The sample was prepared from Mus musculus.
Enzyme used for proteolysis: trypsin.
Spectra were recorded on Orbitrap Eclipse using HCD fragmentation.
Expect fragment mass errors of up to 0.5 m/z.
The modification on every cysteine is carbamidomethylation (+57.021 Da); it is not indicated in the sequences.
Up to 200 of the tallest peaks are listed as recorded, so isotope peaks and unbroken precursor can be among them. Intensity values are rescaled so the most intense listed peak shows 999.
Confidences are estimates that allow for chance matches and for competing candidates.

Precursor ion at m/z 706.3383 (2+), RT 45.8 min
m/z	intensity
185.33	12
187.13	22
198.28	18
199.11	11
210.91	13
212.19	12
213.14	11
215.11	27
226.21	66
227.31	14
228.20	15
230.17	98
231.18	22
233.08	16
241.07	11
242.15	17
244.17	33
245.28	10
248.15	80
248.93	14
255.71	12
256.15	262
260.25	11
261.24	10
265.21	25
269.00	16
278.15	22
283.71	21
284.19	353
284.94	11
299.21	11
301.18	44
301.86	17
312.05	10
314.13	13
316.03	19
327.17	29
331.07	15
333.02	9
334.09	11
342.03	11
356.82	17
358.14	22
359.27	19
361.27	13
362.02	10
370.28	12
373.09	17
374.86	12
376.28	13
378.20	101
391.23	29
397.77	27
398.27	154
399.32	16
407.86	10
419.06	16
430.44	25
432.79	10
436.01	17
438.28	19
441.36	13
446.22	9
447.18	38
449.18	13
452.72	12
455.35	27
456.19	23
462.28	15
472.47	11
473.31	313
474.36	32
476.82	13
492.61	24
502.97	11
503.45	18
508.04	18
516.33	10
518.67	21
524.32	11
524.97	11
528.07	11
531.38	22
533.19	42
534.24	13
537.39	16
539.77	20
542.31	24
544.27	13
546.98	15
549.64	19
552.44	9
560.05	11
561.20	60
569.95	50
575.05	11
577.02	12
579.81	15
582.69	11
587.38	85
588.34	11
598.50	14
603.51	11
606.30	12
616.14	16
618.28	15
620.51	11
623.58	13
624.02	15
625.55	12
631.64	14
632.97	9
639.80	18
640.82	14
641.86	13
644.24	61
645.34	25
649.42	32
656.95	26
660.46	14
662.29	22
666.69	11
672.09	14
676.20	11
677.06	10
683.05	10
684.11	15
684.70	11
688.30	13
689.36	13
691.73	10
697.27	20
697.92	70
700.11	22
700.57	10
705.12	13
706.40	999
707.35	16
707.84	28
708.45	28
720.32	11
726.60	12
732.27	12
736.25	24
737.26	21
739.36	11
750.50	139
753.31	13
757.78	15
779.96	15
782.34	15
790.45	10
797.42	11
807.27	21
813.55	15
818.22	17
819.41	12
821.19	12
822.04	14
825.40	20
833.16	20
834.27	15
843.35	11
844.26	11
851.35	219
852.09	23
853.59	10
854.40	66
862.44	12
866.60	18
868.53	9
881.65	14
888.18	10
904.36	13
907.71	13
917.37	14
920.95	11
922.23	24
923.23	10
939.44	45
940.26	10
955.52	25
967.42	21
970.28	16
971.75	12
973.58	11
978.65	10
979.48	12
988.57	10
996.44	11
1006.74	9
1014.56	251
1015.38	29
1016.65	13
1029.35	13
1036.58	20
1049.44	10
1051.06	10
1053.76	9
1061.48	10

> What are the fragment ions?
248.15 y2, 376.28 y3, 473.31 y4, 587.38 y5, 750.50 y6, 851.35 y7, 1014.56 y8, 284.19 b2, 398.27 b3, 561.20 b4, 662.29 b5, 825.40 b6, 939.44 b7, 1036.58 b8, 230.17 y2-H2O, 544.27 b4-NH3, 644.24 b5-H2O, 256.15 a2, 399.32 b3 M+1, 474.36 y4 M+1, 588.34 y5 M+1, 940.26 b7 M+1, 1015.38 y8 M+1

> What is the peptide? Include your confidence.
PWNYTYNPQTK 0.99

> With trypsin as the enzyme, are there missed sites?
No missed sites.

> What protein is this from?
Glycogenin-1 (Gyg1, Q9R062), residues 219 to 229.